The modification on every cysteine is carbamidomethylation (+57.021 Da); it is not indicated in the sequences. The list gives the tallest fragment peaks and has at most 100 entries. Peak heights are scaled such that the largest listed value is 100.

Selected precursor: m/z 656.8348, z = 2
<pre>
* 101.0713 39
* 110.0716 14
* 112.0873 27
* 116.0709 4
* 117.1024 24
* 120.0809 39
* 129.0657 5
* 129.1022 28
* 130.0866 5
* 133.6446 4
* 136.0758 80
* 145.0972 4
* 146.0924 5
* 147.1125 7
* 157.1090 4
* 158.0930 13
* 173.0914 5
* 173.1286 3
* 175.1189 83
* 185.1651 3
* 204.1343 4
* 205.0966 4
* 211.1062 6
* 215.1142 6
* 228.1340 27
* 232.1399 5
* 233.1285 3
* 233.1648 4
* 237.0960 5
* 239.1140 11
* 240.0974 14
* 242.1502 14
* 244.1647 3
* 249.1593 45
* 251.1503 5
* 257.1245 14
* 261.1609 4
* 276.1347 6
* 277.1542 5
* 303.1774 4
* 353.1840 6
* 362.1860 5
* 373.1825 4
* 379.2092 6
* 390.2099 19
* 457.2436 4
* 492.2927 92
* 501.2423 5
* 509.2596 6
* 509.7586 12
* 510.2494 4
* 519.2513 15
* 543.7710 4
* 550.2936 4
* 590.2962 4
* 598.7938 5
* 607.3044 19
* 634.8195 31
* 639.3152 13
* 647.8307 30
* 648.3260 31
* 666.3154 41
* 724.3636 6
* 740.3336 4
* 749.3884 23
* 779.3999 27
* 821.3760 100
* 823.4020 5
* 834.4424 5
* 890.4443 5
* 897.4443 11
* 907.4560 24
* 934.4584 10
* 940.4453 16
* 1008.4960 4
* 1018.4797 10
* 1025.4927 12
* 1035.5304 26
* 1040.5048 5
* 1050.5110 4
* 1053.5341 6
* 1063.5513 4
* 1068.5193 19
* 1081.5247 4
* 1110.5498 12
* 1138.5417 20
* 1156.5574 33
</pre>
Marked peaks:
* 175.1189 = y1 +R
* 232.1399 = y2 +G
* 379.2092 = y3 +F
* 492.2927 = y4 +L
* 607.3044 = y10^2
* 228.1340 = b2 +VQ
* 457.2436 = b4 +QT
* 821.3760 = b7 +VQD[+21.9819]
* 934.4584 = b8 +L
* 1081.5247 = b9 +F
* 1138.5417 = b10 +G
* 157.1090 = y1-H2O
* 158.0930 = y1-NH3
* 215.1142 = y2-NH3
* 362.1860 = y3-NH3
* 740.3336 = y6-NH3
* 940.4453 = y8-NH3
* 1068.5193 = y9-NH3
* 598.7938 = y10-NH3^2
* 211.1062 = b2-NH3
* 1053.5341 = a9
* 1110.5498 = a10
* 647.8307 = prec-H2O^2
* 648.3260 = prec-NH3^2
* 205.0966 = internal FG
* 233.1648 = internal LF-CO
* 257.1245 = internal QQ
* 261.1609 = internal LF
* 101.0713 = Q immonium
* 112.0873 = R-NH3 immonium
* 120.0809 = F immonium
Possible sequences:
- VQQTVQDLFGR and a sodium ion in place of a proton (+21.982 Da), position not fixed by the fragments, probability 0.75
Likely interfering peptide: YLQQIFESQR/2 at m/z 656.34, with b2 277.1542, y2 303.1774, y3 390.2099, y4 519.2513, y5 666.3154, y6 779.3999

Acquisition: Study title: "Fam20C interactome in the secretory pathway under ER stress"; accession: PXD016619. The sample was sourced from Homo sapiens. The sample: strain: HepG2; material: cells; genotype: FLAG-tagged Fam20C overexpression; extract: anti-FLAG immunoprecipitation, in-gel digest. Cleaved with trypsin. Acquisition details: instrument Q Exactive, fragmentation HCD.